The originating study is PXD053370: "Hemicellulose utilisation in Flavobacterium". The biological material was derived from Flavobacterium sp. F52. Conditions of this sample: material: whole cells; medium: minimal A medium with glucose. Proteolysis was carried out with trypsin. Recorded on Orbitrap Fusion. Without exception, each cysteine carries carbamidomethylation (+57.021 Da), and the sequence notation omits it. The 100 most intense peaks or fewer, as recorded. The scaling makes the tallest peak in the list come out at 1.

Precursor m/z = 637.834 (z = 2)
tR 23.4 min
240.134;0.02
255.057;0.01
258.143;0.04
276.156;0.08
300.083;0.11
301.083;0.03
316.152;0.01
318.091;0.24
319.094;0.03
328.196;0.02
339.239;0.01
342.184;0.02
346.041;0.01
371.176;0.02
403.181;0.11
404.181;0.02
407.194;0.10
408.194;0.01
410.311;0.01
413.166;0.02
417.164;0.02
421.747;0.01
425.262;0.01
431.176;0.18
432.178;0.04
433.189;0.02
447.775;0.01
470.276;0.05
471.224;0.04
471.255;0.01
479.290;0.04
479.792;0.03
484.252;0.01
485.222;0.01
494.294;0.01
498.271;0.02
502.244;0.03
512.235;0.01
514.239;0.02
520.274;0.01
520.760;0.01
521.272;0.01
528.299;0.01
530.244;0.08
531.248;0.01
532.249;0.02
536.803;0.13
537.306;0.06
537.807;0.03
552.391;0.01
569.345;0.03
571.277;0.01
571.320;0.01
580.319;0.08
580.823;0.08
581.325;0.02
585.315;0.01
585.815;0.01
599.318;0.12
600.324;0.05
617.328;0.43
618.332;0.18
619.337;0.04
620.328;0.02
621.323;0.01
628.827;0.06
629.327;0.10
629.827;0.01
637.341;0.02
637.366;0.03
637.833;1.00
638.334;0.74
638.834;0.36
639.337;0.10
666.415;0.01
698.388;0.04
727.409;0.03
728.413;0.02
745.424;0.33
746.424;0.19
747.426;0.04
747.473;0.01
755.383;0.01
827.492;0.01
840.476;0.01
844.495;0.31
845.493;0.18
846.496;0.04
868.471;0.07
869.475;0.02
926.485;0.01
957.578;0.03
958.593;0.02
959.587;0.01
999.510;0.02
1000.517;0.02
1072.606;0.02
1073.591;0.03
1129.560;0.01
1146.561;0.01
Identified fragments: 300.083 = b3-H2O, 301.083 = b3-H2O+i, 318.091 = b3, 319.094 = b3+i, 403.181 = a4, 404.181 = a4+i, 413.166 = b4-H2O, 431.176 = b4, 432.178 = b4+i, 479.290 = y8^2, 479.792 = y8^2+i, 512.235 = b5-H2O, 528.299 = y9-NH3^2, 530.244 = b5, 531.248 = b5+i, 536.803 = y9^2, 537.306 = y9^2+i, 537.807 = y9^2+2i, 571.320 = y10-H2O^2, 580.319 = y10^2, 580.823 = y10^2+i, 581.325 = y10^2+2i, 628.827 = p-H2O^2, 629.327 = p-NH3^2, 629.827 = p-NH3^2+i, 637.833 = p^2, 638.334 = p^2+i, 638.834 = p^2+2i, 639.337 = p^2+3i, 727.409 = y6-H2O, 728.413 = y6-H2O+i, 745.424 = y6, 746.424 = y6+i, 747.426 = y6+2i, 844.495 = y7, 845.493 = y7+i, 846.496 = y7+2i, 957.578 = y8, 1072.606 = y9
Possible peptides: {"DSDLVSQVKQR": 0.99}
Mods: none; Chemical formula: C52H91N17O20; Explained intensity: 71%; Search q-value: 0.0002; Neutral mass: 1273.653 Da; Order taken from the database: S6-R11